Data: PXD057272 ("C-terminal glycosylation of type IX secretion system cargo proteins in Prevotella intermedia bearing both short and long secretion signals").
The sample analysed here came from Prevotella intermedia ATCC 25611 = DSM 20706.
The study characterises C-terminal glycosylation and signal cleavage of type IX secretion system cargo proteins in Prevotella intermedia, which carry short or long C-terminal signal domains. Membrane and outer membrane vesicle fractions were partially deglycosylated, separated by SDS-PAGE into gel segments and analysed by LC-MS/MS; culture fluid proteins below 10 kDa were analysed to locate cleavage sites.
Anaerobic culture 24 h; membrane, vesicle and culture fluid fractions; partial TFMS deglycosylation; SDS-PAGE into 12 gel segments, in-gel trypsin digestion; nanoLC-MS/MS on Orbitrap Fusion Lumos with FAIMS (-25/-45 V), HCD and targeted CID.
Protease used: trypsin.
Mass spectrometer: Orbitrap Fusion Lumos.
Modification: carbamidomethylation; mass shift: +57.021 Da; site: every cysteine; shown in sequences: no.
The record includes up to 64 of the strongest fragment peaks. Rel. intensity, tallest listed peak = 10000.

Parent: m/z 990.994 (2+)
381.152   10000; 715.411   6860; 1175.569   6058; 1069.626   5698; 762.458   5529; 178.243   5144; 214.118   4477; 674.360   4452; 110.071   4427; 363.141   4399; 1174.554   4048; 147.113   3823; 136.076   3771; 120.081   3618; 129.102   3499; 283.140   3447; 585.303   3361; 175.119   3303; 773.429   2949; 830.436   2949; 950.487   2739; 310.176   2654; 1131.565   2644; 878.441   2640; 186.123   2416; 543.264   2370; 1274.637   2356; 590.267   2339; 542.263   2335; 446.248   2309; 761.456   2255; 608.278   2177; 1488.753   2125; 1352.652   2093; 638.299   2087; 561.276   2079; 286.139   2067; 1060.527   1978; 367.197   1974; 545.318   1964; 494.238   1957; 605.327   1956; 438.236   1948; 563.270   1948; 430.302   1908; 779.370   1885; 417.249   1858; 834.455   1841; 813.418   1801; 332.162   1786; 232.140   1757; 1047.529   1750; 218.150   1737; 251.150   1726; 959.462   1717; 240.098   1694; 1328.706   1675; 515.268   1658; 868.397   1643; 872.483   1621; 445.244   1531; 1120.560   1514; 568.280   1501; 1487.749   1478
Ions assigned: 110.071 (Imm-H); 120.081 (Imm-F); 129.102 (y1-H2O); 136.076 (Imm-Y); 147.113 (y1); 310.176 (y2); 363.141 (b3-H2O); 367.197 (y3); 381.152 (b3); 438.236 (y4); 494.238 (b4); 568.280 (y5-NH3); 585.303 (y5); 590.267 (b5-H2O); 608.278 (b5); 813.418 (y7); 1047.529 (y9); 1175.569 (y11); 1274.637 (y12); 1487.749 (y14); 1488.753 (y14 iso1)
Suggested sequence: ENHLNVVGAYALDFAGYK
Confidence in the match: very high
Modified residues: none
Chemical formula: C91H133N23O27
Monoisotopic mass: 1979.9741 Da
Precursor neutral mass: 1979.973 Da
Residues whose order the peaks leave open: E1-H3, G8-A9, Y10-A11, L12-D13